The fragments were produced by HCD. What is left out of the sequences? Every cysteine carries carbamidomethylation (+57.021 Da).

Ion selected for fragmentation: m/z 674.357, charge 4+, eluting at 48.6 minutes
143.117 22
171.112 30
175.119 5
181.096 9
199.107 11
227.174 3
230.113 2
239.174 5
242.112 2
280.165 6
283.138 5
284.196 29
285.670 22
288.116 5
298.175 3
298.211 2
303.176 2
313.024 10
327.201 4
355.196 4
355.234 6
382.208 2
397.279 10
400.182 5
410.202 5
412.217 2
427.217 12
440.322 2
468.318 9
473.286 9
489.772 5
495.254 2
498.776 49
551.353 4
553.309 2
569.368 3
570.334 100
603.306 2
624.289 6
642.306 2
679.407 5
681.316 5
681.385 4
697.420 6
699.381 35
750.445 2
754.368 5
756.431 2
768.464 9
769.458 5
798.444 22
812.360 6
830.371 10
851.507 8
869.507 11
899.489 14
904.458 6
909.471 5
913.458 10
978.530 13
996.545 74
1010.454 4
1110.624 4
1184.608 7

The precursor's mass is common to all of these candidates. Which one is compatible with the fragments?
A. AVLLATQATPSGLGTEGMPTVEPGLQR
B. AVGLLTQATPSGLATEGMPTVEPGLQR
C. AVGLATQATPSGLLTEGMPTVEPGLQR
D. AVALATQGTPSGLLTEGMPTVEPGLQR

AVLLATQATPSGLGTEGMPTVEPGLQR, choice A.

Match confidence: 99%
Peak annotations:
- y5, 570.334
- y9, 996.545
- y9++, 498.776
- y6, 699.381
- b2, 171.112
- b3, 284.196
- y5++, 285.670
- y7, 798.444
- a2, 143.117
- y8, 899.489
- y9-H2O, 978.530
- int(PTVE), 427.217
- b9, 869.507
- int(TP), 199.107
- y18++, 913.458
- b4, 397.279
- y4, 473.286
- b5, 468.318
- int(TP-H2O), 181.096
- b8, 768.464
- y11, 1184.608
- b7, 697.420
- int(PTV-H2O), 280.165
- y18-H2O++, 904.458
- y1, 175.119
- int(GTE), 288.116
- y9-H2O++, 489.772
- b7-H2O, 679.407
- b6-H2O, 551.353
- b12, 1110.624
- int(PSGL), 355.196
- b6, 569.368
- int(LL), 227.174
- int(PTV), 298.175
- y5-NH3, 553.309
- int(LLA), 298.211
- b8-H2O, 750.445
- y2, 303.176
- a5, 440.322
- int(PSGLG), 412.217
- int(PSG), 242.112
- int(TQ), 230.113